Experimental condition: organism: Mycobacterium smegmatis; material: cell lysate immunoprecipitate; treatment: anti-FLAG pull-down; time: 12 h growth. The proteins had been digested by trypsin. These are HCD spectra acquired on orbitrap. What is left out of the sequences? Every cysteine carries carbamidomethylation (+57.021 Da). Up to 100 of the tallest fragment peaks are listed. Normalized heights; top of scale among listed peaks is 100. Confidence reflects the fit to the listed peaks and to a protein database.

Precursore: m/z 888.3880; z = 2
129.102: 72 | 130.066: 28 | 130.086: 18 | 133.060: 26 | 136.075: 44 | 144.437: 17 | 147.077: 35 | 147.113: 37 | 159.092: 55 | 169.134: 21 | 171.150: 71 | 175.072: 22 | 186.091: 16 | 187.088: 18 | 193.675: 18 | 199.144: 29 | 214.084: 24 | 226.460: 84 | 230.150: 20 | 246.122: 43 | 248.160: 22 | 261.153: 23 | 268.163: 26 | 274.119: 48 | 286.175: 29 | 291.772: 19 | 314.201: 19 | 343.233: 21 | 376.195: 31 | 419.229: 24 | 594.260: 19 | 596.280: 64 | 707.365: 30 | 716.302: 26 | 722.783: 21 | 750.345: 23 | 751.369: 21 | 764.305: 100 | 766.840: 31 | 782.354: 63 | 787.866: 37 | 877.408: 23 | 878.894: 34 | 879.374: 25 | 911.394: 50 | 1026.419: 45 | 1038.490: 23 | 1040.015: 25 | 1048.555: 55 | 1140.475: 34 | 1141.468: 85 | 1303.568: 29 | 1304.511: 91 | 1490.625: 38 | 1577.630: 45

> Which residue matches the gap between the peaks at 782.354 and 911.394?
Taking the difference yields 129.040, in agreement with glutamate (E), residue mass 129.043.

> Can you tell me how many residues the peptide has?
The peptide has 14 residues.

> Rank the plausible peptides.
- VVSWYDN[Deamidated]EWGYSNR, 99%

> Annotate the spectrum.
136.075 = imm(Y), 159.092 = imm(W), 171.150 = a2, 199.144 = b2, 246.122 = internal SW-CO, 268.163 = b3-H2O, 274.119 = internal SW, 286.175 = b3, 376.195 = y3, 596.280 = y5, 750.345 = b6, 782.354 = y6, 879.374 = p-H2O^2, 911.394 = y7, 1026.419 = y8, 1141.468 = y9, 1304.511 = y10, 1490.625 = y11, 1577.630 = y12

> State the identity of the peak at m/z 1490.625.
For m/z 1490.625, the assignment is y11: the last 11 residues (WYDNEWGYSNR), charge 1+.

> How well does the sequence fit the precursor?
A theoretical m/z of 888.3866 puts the error at +1.5 ppm.